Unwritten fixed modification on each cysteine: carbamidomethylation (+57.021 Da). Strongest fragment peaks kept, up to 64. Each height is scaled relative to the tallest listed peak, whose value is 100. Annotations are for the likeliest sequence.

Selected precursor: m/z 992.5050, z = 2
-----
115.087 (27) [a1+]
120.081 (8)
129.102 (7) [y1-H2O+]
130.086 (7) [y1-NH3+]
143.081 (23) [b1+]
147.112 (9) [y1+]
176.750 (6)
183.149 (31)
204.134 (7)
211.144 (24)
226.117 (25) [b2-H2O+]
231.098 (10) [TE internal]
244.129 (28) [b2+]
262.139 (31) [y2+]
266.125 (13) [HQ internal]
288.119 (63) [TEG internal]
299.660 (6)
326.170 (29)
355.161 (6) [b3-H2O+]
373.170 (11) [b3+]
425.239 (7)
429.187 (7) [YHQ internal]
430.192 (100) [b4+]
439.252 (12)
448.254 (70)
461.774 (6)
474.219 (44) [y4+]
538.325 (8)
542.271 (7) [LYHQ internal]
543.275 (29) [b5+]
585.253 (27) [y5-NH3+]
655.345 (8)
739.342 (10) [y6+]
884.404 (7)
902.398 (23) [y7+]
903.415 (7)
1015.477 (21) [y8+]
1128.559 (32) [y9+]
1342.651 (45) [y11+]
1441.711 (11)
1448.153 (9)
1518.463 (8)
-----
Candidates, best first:
1. [Carbamyl]-VTEGLVDVILYHQPDDK - 85%
Modified residues: carbamylation on the N-terminus
Error: +0.3 ppm
Matched intensity: 70%
Bond coverage: 13 of 16
Protein's organism: Homo sapiens
Precursor neutral mass: 1982.995 Da
Order taken from the database: D7-V8, H12-Q13, P14-D15

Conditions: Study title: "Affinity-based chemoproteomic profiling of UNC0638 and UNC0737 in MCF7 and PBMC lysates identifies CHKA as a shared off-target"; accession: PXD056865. The biological material was derived from Homo sapiens. Sample conditions: strain: MCF7; material: whole cell lysate; extract: affinity pull-down on immobilised UNC0965 (biotinylated UNC0638). Digestion: trypsin. The measurements were made on Q Exactive. The software merged each recognised isotope cluster into one peak at charge 1.